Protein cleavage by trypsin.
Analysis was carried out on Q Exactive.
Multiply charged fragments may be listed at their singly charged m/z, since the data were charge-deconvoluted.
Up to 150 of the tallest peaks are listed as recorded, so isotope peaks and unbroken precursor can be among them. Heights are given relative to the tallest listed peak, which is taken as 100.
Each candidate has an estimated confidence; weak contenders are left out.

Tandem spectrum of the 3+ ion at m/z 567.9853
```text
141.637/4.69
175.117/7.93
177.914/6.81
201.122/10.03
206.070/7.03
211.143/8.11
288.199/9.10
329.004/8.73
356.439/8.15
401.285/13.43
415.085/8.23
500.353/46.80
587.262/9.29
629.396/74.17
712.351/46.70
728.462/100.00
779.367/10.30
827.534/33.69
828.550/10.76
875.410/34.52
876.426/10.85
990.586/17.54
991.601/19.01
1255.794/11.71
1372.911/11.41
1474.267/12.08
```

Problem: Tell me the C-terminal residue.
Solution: Arginine (R)

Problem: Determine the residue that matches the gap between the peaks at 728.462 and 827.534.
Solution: The gap amounts to 99.072; the matching residue is valine (V) at residue mass 99.068.

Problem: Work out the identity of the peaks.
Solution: y1+ +R at 175.117, y2+ +L at 288.199, y3+ +L at 401.285, y4+ +V at 500.353, y5+ +E at 629.396, y6+ +V at 728.462, y7+ +V at 827.534, y8+ +Y at 990.586, b7+ at 712.351, b8+ +Y at 875.410, int(PL) at 211.143

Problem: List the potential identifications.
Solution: SGELDPLYVVEVLLR, confident, 99%

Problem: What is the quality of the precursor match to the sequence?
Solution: Expected m/z 567.9856; deviation -0.5 ppm.

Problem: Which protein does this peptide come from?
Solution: Exosome RNA helicase MTR4 (MTREX, P42285), residues 687 to 701.

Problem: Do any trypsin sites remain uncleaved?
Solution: The peptide contains none.

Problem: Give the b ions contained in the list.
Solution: b7 and b8.